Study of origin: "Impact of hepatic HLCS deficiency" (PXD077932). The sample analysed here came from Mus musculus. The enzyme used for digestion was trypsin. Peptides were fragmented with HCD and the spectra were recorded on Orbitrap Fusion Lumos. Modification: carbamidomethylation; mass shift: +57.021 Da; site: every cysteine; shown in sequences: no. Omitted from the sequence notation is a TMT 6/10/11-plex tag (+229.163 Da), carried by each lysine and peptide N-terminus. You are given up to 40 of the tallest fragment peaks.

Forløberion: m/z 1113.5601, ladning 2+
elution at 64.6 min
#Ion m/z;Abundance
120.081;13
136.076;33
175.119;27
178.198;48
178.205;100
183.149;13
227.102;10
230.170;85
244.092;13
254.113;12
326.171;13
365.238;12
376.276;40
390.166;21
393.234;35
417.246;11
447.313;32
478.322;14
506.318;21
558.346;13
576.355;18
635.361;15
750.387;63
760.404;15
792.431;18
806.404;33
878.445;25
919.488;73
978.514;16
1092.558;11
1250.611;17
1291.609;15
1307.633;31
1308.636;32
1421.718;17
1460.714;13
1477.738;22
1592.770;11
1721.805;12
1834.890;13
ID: YLEDQVNTDLPYEIER
Estimated confidence: near certain, 99%
Modified residues: only the fixed ones
Theoretical neutral mass: 2225.1055 Da
Precursor mass error: +0.1 ppm
Share of listed intensity explained: 53%
Backbone bonds with an ion: 9 of 15
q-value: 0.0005
Protein: Phosphoenolpyruvate carboxykinase, cytosolic [GTP] (Pck1, Q9Z2V4)
Protein positions: 595-610
Residues whose order the peaks leave open: V6-D9, P11-E13, I14-E15
Fragment assignments: tag ion = 230.170 | y7 = 919.488 | b4 = 750.387 | b1 = 393.234 | immonium Y = 136.076 | y6 = 806.404 | b9 13C = 1308.636 | b9 = 1307.633 | y1 = 175.119 | b5 = 878.445 | internal-PYE = 390.166 | b2 = 506.318 | b3 = 635.361 | a2 = 478.322 | internal-DLP = 326.171 | a1 = 365.238 | y3 = 417.246